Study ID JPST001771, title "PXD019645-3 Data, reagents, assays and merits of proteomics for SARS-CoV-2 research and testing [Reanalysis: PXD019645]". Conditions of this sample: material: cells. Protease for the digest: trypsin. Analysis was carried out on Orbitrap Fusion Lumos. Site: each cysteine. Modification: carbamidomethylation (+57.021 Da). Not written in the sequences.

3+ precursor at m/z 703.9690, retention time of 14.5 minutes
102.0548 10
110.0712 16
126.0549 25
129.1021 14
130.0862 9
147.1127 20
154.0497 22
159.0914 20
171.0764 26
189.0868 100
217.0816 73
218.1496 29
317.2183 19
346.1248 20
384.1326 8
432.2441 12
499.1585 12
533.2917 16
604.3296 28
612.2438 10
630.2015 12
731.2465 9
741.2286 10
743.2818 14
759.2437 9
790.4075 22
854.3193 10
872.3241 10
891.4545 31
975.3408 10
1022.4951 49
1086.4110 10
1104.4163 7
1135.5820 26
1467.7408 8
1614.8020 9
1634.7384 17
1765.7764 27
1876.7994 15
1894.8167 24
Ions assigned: imm. E 102.05, imm. H 110.07, y1-H2O 129.10, y1-NH3 130.09, y1 147.11, imm. W 159.09, a2 189.09, b2 217.08, y2 218.15, y3 317.22, b3 346.12, int(MDH) 384.13, y4 432.24, int(DMDH) 499.16, y5 533.29, y6 604.33, y7 790.41, y8 891.45, y9 1022.50, y10 1135.58, y16-NH3 1876.80
Top hit: SEEMDMDHIMTWATDVAK (confidence 99%)
Formula: C88H136N22O32S3 | Monoisotopic mass: 2108.8853 Da | Bonds covered: 12 of 17